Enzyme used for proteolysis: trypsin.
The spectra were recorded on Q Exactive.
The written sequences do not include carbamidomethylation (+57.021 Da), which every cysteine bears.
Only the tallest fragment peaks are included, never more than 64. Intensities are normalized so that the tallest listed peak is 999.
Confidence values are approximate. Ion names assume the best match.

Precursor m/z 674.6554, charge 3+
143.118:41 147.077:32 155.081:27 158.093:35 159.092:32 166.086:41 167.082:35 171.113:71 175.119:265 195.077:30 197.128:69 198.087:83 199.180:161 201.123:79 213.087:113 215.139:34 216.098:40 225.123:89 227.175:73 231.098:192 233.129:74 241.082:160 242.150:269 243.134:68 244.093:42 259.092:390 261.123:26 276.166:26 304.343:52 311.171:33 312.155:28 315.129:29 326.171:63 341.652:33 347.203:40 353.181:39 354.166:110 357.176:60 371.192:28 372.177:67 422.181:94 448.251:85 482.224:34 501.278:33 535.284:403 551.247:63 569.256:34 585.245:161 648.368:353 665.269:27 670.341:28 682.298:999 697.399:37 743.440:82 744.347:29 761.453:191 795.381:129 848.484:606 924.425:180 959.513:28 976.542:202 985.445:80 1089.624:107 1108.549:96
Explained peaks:
158.09  y1-NH3
175.12  y1
199.18  a2
227.18  b2
315.13  DQA internal
341.65  y5 2+
357.18  LDQ internal
422.18  y3
585.25  y4
665.27  y5-NH3
670.34  b6
682.30  y5
795.38  y6
924.43  y7
985.45  b9
ID: ILDQAEEEGLELPYSCR [confident]
Molecular formula: C86H136N22O32S
Calculated monoisotopic mass: 2020.9412 Da
Explained intensity: 32%
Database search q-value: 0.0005
Measured neutral mass: 2020.944 Da
Termini: one end was not made by the enzyme
Order not fixed by the main ion series: D3-E6, E7-G9, S15-C16